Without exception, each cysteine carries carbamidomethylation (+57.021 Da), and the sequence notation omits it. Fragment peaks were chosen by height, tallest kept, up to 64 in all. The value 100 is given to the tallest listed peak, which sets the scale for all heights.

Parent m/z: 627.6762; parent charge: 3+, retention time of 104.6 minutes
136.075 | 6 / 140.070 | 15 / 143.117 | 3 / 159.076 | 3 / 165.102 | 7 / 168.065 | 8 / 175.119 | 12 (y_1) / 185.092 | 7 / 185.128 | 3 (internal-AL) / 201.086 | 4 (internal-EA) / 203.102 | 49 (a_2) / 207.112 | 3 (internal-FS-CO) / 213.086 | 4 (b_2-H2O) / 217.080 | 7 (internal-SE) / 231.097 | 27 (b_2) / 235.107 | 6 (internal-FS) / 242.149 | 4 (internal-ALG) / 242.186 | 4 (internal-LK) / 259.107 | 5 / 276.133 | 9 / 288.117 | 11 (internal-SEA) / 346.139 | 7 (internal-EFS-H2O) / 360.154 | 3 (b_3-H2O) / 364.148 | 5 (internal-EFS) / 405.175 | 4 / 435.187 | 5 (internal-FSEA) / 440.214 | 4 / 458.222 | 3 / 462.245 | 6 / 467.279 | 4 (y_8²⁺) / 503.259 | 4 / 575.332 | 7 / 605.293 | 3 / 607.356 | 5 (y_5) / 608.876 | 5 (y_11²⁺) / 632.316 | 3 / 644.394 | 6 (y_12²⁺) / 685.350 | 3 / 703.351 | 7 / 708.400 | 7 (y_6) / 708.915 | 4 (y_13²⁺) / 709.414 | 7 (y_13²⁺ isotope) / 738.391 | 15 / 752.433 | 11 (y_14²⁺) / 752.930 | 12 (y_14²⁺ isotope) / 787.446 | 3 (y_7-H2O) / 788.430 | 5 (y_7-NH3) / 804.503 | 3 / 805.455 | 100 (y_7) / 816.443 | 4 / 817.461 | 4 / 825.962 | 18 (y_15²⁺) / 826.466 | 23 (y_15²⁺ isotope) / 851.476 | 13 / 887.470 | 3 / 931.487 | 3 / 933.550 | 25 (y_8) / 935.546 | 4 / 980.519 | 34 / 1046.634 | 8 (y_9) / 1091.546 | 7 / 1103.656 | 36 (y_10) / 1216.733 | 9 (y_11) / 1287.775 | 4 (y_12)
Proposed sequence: TEFSEALGLKPTSVFVR, near certain
Formula: C86H137N21O26 | Monoisotopic mass: 1880.0044 Da | Matched intensity: 69% | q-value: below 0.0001 | From protein: NAD(P)H oxidase (H2O2-forming) (MEDL_7909, A0A8S3QDP3) | Taxon: Mytilus edulis | Observed mass: 1880.007 Da | Residues whose order the peaks leave open: T1-E2, S13-V16
Likely co-fragmented peptide: FQELYITWR/2 at m/z 628.33, with 276.133 -> b_2 | 405.175 -> b_3 | 462.245 -> y_3 | 575.332 -> y_4 | 738.391 -> y_5 | 851.476 -> y_6 | 980.519 -> y_7

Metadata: The specimen is from Mytilus edulis. Experimental condition: material: digestive gland mitochondria; extract: phosphoprotein enrichment; treatment: normoxic control. Digestion: trypsin. MS/MS acquired on Q Exactive.